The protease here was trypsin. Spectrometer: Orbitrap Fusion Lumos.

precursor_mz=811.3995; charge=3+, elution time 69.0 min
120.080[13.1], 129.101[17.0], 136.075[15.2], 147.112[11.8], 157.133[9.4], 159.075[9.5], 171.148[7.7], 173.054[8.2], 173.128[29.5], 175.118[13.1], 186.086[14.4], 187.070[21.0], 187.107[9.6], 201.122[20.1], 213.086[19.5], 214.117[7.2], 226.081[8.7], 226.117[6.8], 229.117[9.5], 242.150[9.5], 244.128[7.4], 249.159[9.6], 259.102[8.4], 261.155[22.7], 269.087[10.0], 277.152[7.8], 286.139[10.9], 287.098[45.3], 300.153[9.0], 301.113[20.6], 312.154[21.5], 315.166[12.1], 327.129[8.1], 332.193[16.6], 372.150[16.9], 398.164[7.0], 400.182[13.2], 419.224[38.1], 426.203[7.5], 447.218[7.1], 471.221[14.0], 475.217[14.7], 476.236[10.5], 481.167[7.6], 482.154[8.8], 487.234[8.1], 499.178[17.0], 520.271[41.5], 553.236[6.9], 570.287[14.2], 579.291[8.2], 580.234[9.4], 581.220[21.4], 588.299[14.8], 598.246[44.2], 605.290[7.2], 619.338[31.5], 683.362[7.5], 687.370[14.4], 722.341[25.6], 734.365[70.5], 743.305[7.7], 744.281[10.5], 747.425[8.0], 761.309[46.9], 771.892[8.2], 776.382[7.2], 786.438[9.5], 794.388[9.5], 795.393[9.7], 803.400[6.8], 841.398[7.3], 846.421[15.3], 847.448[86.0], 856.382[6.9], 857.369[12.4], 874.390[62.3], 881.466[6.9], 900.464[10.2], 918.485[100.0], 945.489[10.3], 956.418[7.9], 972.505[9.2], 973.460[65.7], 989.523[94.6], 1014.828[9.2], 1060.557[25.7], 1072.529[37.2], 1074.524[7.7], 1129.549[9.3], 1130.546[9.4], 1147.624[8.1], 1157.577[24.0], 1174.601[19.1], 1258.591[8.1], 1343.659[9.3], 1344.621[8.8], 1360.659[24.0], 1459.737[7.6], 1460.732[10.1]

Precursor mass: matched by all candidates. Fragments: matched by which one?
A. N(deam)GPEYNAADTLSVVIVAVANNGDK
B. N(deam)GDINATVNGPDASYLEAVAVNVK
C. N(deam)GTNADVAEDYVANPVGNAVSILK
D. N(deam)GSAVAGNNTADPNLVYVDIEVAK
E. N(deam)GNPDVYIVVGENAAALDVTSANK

E
b and y ions that find a matching peak: 2 for A, 2 for B, 2 for C, 2 for D and 24 for E.

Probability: 85%
Lower-ranked matches: NGN(deam)PDVYIVVGENAAALDVTSANK: 10%
Marked peaks for the leading candidate:
129.10: y1-H2O
136.08: Y immonium
147.11: y1
159.08: int. SA
173.05: b2
173.13: int. VT-CO
186.09: int. NA
187.07: int. GE
201.12: int. VT
213.09: int. PD
214.12: int. AAA
229.12: int. LD
244.13: y2-NH3
249.16: int. YI-CO
259.10: a3
261.16: y2
269.09: b3-H2O
277.15: int. YI
286.14: int. VGE
287.10: b3
300.15: int. ALD
301.11: int. GEN
312.15: int. PDV
315.17: y3-NH3
327.13: int. NPD
332.19: y3
372.15: int. GENA
400.18: int. VGEN
419.22: y4
475.22: int. PDVY
481.17: b5-H2O
482.15: b5-NH3
499.18: b5
520.27: y5
579.29: y12-NH3^2
580.23: b6-H2O
581.22: b6-NH3
588.30: int. PDVYI
598.25: b6
619.34: y6
687.37: int. PDVYIV
734.37: y7
744.28: b7-NH3
761.31: b7
847.45: y8
856.38: b8-H2O
857.37: b8-NH3
874.39: b8
918.49: y9
972.51: y10-NH3
973.46: b9
989.52: y10
1060.56: y11
1072.53: b10
1129.55: b11
1130.55: b11+i
1157.58: y12-NH3
1174.60: y12
1258.59: b12
1360.66: y14
1459.74: y15
1460.73: y15+i